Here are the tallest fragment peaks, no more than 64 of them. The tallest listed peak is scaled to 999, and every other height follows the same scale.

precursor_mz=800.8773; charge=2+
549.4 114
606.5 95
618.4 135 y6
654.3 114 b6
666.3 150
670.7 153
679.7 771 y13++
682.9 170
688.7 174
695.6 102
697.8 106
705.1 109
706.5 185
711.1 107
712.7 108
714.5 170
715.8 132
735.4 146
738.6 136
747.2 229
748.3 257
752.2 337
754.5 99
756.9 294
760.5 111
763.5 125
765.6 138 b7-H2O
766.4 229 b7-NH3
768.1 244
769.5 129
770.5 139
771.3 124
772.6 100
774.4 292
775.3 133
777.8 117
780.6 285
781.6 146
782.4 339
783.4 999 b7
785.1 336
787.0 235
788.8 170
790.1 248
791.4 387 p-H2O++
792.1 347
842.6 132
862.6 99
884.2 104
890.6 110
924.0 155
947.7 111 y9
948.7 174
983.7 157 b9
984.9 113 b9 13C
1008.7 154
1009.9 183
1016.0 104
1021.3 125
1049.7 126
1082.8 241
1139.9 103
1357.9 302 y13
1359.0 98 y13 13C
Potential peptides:
- DQPVLTEAEVGDDGR, 0.98
Chemical formula: C65H105N19O28 | Calculated mass: 1599.7376 Da | Explained intensity: 29% | Bond coverage: 4 of 14 | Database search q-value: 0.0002 | Neutral mass: 1599.740 Da | Order not fixed by the main ion series: D1-Q2, P3-T6, A8-E9, V10-R15

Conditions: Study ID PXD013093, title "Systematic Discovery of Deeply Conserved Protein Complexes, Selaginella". The sample was prepared from Selaginella moellendorffii. Conditions of this sample: run type: fraction series; material: green tissue; extract: native protein extract, size exclusion chromatography; fraction: SEC fraction 03. Protein cleavage by trypsin. Acquired on Orbitrap Fusion Lumos. MS2 resolution: low (0.5 m/z tolerance).